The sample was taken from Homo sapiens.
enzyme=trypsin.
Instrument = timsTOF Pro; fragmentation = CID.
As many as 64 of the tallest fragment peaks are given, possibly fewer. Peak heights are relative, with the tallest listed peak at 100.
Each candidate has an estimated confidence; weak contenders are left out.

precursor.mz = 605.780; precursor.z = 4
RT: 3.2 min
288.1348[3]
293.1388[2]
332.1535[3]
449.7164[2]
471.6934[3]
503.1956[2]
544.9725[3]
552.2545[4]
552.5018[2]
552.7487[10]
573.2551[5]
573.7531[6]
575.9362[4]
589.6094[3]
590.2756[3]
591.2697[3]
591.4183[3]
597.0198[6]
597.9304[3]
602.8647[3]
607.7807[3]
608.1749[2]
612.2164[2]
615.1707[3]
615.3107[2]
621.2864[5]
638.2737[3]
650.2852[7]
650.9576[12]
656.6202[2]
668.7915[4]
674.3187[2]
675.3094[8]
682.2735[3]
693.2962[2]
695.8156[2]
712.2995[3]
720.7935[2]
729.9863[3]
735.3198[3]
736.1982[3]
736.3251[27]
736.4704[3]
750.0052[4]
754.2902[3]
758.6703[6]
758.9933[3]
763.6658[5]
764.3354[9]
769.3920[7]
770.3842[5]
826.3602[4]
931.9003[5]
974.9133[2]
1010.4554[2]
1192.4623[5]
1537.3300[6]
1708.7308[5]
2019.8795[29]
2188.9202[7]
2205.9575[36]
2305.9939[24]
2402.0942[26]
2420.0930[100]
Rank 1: LTWASHEKMHEGDEGPGHHHK
Probability: 99%
Modified residues: none | Intensity explained: 46% | Bonds covered: 10 of 20 | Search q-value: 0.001 | Measured neutral mass: 2419.091 Da | Residues whose order the peaks leave open: L1-T2, S5-M9, H10-D13
Interpreted peaks:
ion	m/z
y8(2+)	449.7164
y5	615.3107
y17(3+)	650.2852
y12(2+)	668.7915
b12-NH3(2+)	695.8156
b20(3+)	758.6703
y7	769.3920
b14(2+)	826.3602
b17(2+)	931.9003
y17(2+)	974.9133
y18(2+)	1010.4554
b15	1708.7308
y18	2019.8795
y19-NH3	2188.9202
y19	2205.9575
p	2420.0930